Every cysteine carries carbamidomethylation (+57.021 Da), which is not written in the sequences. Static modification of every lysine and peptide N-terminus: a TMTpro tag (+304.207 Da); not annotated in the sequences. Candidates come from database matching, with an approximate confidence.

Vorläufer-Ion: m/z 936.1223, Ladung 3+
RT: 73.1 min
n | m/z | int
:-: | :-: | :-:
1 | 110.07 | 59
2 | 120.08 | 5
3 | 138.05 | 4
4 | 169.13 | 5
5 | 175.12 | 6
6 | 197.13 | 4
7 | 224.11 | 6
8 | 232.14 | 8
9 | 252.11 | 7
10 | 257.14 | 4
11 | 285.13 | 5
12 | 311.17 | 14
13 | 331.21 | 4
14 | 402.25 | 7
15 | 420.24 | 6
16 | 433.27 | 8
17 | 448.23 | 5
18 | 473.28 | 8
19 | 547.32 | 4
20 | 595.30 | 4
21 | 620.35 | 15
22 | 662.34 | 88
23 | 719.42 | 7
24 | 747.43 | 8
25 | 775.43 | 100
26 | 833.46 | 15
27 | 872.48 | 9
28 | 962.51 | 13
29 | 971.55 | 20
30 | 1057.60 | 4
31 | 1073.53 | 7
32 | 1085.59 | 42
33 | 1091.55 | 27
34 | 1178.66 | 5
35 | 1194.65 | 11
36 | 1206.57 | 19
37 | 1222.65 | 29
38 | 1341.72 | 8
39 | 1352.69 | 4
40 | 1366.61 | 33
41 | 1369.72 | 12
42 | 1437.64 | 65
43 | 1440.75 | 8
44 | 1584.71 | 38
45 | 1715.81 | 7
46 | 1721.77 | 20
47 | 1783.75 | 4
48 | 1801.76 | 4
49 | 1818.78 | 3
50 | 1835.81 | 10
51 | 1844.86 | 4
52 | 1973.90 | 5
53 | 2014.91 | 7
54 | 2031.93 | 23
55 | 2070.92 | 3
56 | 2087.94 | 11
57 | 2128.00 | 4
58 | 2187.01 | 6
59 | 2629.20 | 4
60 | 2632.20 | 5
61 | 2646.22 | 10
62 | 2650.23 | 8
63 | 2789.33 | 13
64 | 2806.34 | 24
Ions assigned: y1 +R 175.12; y2 +G 232.14; y3 +V 331.21; y4 +A 402.25; y5 +A 473.28; y6 +F 620.35; y7 +V 719.42; y8 +N 833.46; y9 +E 962.51; y10 +E 1091.55; y11 +D 1206.57; y12 +C 1366.61; y13 +A 1437.64; y14 +F 1584.71; y15 +H 1721.77; y16 +N 1835.81; y18 +PV 2031.93; b1 +Q 433.27; b2 +N 547.32; b3 +D 662.34; b4 +I 775.43; b5 +P 872.48; b6 +V 971.55; b7 +N 1085.59; b8 +H 1222.65; b9 +F 1369.72; b10 +A 1440.75; b12 +CD 1715.81; b13 +E 1844.86; b14 +E 1973.90; b15 +N 2087.94; b16 +V 2187.01; y16-NH3 1818.78; y18-NH3 2014.91; y19-NH3 2128.00; b9-NH3 1352.69; b15-NH3 2070.92; a4 747.43; a7 1057.60; a8 1194.65; a9 1341.72; precursor 2806.34; internal PV-CO 169.13; internal PV 197.13; internal NH-CO 224.11; internal NH 252.11; internal HF-CO 257.14; internal HF 285.13; internal PVN 311.17; internal PVNH 448.23; internal PVNHF 595.30; immonium H 110.07; immonium F 120.08
Ranking:
  QNDIPVNHFACDEENVFAAVGR (99%)
Mass error: -0.5 ppm | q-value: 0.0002 | Precursor neutral mass: 2805.345 Da | Residues the ladder does not order: none

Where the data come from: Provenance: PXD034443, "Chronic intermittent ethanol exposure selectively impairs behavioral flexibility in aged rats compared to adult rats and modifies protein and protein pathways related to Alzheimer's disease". The sample is from Rattus norvegicus. Sample details: material: hippocampus; time: aged (70 weeks old at start); tmt mix: ethanol gavage and water gavage rats; fraction: 16. Proteins were cut into peptides with trypsin. For these measurements the instrument was Q Exactive HF.